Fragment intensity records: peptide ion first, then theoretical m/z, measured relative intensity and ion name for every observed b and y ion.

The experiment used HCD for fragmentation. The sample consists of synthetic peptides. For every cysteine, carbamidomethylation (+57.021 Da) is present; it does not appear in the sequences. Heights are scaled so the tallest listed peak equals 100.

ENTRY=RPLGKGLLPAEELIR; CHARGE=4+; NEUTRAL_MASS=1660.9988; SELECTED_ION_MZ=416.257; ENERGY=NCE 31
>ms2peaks
175.119 ... 40 "y1"
201.147 ... 2 "y3^2"
254.161 ... 5 "b2"
288.203 ... 32 "y2"
305.195 ... 1 "b6^2"
361.737 ... 17 "b7^2"
367.245 ... 8 "b3"
401.287 ... 44 "y3"
414.235 ... 3 "y7^2"
418.279 ... 100 "b8^2"
421.247 ... 17 "b12^3"
424.267 ... 3 "b4"
466.806 ... 3 "b9^2"
502.324 ... 22 "b10^2"
530.330 ... 54 "y4"
552.362 ... 10 "b5"
566.846 ... 9 "b11^2"
609.383 ... 5 "b6"
631.367 ... 4 "b12^2"
659.372 ... 35 "y5"
722.467 ... 7 "b7"
730.409 ... 12 "y6"
827.462 ... 1 "y7"
835.551 ... 8 "b8"
$$$$

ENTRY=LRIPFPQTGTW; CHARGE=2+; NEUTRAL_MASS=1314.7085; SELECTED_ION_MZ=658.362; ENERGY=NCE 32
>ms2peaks
205.097 ... 41 "y1"
270.192 ... 17 "b2"
306.145 ... 23 "y2"
362.729 ... 3 "b6^2"
363.166 ... 2 "y3"
383.277 ... 21 "b3"
426.758 ... 5 "b7^2"
464.214 ... 6 "y4"
477.282 ... 4 "b8^2"
480.329 ... 3 "b4"
505.793 ... 3 "b9^2"
556.317 ... 3 "b10^2"
592.273 ... 2 "y5"
627.398 ... 100 "b5"
689.325 ... 33 "y6"
724.450 ... 5 "b6"
836.394 ... 2 "y7"
852.509 ... 47 "b7"
933.446 ... 4 "y8"
953.557 ... 16 "b8"
1010.578 ... 26 "b9"
1046.531 ... 3 "y9"
1111.626 ... 28 "b10"
$$$$

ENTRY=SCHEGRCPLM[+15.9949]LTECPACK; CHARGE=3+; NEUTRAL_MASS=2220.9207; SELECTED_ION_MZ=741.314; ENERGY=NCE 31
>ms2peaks
147.113 ... 35 "y1"
248.070 ... 42 "b2"
307.143 ... 100 "y2"
378.181 ... 6 "y3"
385.129 ... 48 "b3"
444.166 ... 37 "b7^2"
475.233 ... 74 "y4"
492.692 ... 24 "b8^2"
514.171 ... 40 "b4"
549.234 ... 58 "b9^2"
622.752 ... 94 "b10^2"
635.264 ... 47 "y5"
679.294 ... 37 "b11^2"
729.818 ... 23 "b12^2"
764.307 ... 32 "y6"
794.339 ... 32 "b13^2"
854.885 ... 66 "y14^2"
865.354 ... 69 "y7"
874.355 ... 39 "b14^2"
919.407 ... 79 "y15^2"
958.400 ... 19 "b16^2"
978.438 ... 52 "y8"
987.936 ... 58 "y16^2"
1097.462 ... 18 "b9"
1125.474 ... 26 "y9"
$$$$

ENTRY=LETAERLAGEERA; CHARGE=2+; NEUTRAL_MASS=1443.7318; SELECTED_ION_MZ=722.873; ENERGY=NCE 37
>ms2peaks
243.134 ... 74 "b2"
246.156 ... 42 "y2"
344.182 ... 20 "b3"
375.199 ... 100 "y3"
415.219 ... 3 "b4"
451.246 ... 41 "y8^2"
504.241 ... 3 "y4"
515.767 ... 7 "y9^2"
544.261 ... 7 "b5"
551.286 ... 8 "y10^2"
561.263 ... 40 "y5"
601.810 ... 79 "y11^2"
632.300 ... 45 "y6"
666.331 ... 6 "y12^2"
678.349 ... 30 "b12^2"
700.362 ... 26 "b6"
745.384 ... 52 "y7"
813.446 ... 9 "b7"
884.484 ... 33 "b8"
941.505 ... 13 "b9"
1070.548 ... 62 "b10"
1199.590 ... 19 "b11"
$$$$

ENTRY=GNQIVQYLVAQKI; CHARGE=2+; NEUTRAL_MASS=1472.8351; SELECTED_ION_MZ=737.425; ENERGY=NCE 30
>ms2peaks
172.072 ... 18 "b2"
260.197 ... 50 "y2"
300.130 ... 100 "b3"
388.255 ... 11 "y3"
413.214 ... 33 "b4"
459.293 ... 53 "y4"
512.283 ... 13 "b5"
558.361 ... 30 "y5"
640.341 ... 5 "b6"
671.445 ... 19 "y6"
803.405 ... 8 "b7"
834.508 ... 27 "y7"
916.489 ... 7 "b8"
962.567 ... 41 "y8"
1015.557 ... 4 "b9"
1061.635 ... 73 "y9"
1174.719 ... 20 "y10"
$$$$

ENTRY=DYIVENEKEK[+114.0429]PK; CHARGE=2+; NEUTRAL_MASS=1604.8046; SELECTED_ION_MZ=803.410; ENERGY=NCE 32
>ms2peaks
147.113 ... 4 "y1"
244.166 ... 38 "y2"
279.098 ... 100 "b2"
392.182 ... 57 "b3"
486.303 ... 22 "y3"
491.250 ... 11 "b4"
493.767 ... 6 "y7^2"
558.288 ... 13 "y8^2"
607.822 ... 31 "y9^2"
615.346 ... 15 "y4"
620.293 ... 4 "b5"
664.364 ... 22 "y10^2"
734.336 ... 1 "b6"
743.441 ... 16 "y5"
745.896 ... 8 "y11^2"
863.378 ... 2 "b7"
986.527 ... 39 "y7"
1115.569 ... 64 "y8"
1120.516 ... 6 "b9"
1214.638 ... 62 "y9"
1327.722 ... 10 "y10"
1362.654 ... 11 "b10"
$$$$

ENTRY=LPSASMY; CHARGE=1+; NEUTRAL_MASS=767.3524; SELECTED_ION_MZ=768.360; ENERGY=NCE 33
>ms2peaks
211.144 ... 58 "b2"
298.176 ... 48 "b3"
313.122 ... 27 "y2"
369.213 ... 74 "b4"
456.245 ... 55 "b5"
587.286 ... 40 "b6"
655.276 ... 100 "y6"
$$$$

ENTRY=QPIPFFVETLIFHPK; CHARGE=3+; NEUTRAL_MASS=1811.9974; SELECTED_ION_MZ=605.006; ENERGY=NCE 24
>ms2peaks
244.166 ... 11 "y2"
321.192 ... 4 "y5^2"
339.203 ... 2 "b3"
377.734 ... 4 "y6^2"
381.224 ... 6 "y3"
428.258 ... 4 "y7^2"
492.779 ... 4 "y8^2"
528.293 ... 18 "y4"
542.313 ... 2 "y9^2"
583.324 ... 2 "b5"
615.848 ... 6 "y10^2"
641.377 ... 29 "y5"
689.382 ... 6 "y11^2"
730.392 ... 5 "b6"
737.908 ... 100 "y12^2"
754.461 ... 12 "y6"
794.450 ... 10 "y13^2"
829.461 ... 3 "b7"
855.509 ... 14 "y7"
958.503 ... 2 "b8"
984.551 ... 12 "y8"
1059.551 ... 2 "b9"
1083.620 ... 3 "y9"
1230.688 ... 2 "y10"
$$$$

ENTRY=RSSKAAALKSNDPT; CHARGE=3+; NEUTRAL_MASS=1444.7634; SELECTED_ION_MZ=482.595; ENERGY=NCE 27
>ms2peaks
120.066 ... 2 "y1"
217.118 ... 81 "y2"
230.137 ... 1 "b4^2"
265.656 ... 9 "b5^2"
301.174 ... 14 "b6^2"
331.172 ... 2 "b3"
332.145 ... 4 "y3"
336.693 ... 7 "b7^2"
393.235 ... 8 "b8^2"
457.283 ... 12 "b9^2"
459.267 ... 12 "b4"
500.799 ... 4 "b10^2"
530.305 ... 7 "b5"
557.820 ... 19 "b11^2"
601.342 ... 4 "b6"
615.333 ... 100 "b12^2"
661.315 ... 5 "y6"
663.860 ... 2 "b13^2"
672.379 ... 3 "b7"
774.399 ... 5 "y7"
785.463 ... 5 "b8"
845.436 ... 4 "y8"
916.473 ... 2 "y9"
$$$$